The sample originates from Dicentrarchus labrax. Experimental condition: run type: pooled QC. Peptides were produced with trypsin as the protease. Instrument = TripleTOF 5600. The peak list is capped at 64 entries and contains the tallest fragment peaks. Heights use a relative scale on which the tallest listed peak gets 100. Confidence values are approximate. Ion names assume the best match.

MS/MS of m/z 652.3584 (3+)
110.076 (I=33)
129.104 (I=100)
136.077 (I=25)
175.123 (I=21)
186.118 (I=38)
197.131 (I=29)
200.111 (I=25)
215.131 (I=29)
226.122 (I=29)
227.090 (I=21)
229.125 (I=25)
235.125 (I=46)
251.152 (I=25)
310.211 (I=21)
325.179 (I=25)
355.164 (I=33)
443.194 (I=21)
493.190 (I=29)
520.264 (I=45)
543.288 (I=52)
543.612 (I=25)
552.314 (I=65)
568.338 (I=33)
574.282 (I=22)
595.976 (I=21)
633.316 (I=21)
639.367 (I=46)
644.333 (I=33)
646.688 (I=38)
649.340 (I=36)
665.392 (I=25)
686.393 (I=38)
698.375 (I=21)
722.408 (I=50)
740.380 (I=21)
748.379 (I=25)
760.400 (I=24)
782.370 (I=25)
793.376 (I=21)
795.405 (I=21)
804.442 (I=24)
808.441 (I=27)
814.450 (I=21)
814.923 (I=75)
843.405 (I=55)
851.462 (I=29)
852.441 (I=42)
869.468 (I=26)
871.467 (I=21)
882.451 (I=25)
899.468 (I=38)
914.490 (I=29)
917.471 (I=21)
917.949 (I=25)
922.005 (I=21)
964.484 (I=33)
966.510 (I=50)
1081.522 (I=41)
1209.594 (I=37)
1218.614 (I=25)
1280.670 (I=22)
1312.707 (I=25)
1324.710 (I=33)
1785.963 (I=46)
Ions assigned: imm. Y = 136.077 | b2-H2O+ = 197.131 | b3-H2O+ = 310.211 | y14+++ = 543.288 | y4+ = 552.314 | precursor-NH3+++ = 646.688 | y5+ = 665.392 | y6+ = 722.408 | y7+ = 851.462 | b16-NH3++ = 882.451 | y9+ = 1081.522 | y10+ = 1209.594 | y11+ = 1280.670
Top hit: LTLPHLAKDDEGLYTLR
Estimated probability: 90%
Elemental formula: C88H143N23O27
Precursor mass error: +0.5 ppm
Cleavages seen: 8 of 16
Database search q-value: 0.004
Taxon: Dicentrarchus labrax
Order taken from the database: L1-L3, P4-L6, Y14-R17